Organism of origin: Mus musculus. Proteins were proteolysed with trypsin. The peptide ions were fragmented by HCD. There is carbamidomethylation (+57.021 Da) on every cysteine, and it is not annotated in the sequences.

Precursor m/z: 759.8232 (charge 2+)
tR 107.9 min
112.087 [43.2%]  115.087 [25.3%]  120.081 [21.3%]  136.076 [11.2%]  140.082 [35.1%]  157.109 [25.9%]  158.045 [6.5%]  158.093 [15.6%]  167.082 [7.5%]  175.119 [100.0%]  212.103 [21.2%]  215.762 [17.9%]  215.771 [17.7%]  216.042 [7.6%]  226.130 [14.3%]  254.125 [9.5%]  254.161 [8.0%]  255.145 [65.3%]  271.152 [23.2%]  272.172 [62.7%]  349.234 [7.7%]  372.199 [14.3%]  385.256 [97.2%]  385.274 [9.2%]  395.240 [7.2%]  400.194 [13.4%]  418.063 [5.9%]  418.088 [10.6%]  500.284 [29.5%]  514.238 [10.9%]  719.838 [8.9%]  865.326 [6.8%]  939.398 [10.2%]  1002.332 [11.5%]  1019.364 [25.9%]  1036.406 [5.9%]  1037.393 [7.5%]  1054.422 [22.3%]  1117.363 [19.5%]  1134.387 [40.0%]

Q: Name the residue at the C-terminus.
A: R, that is, arginine.

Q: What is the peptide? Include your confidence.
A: RNENY(ph)FDDIPR [99%]

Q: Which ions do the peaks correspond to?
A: 112.087 (imm R-NH3); 120.081 (imm F); 136.076 (imm Y); 157.109 (y(1)-H2O); 158.093 (y(1)-NH3); 175.119 (y(1)); 216.042 (imm Y(ph)); 254.125 (b(2)-NH3); 254.161 (y(2)-H2O); 255.145 (y(2)-NH3); 271.152 (b(2)); 272.172 (y(2)); 372.199 (a(3)); 385.256 (y(3)); 400.194 (b(3)); 500.284 (y(4)); 514.238 (b(4)); 1002.332 (b(7)-NH3); 1019.364 (b(7)); 1117.363 (b(8)-NH3); 1134.387 (b(8))

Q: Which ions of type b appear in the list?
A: b2, b3, b4, b7 and b8.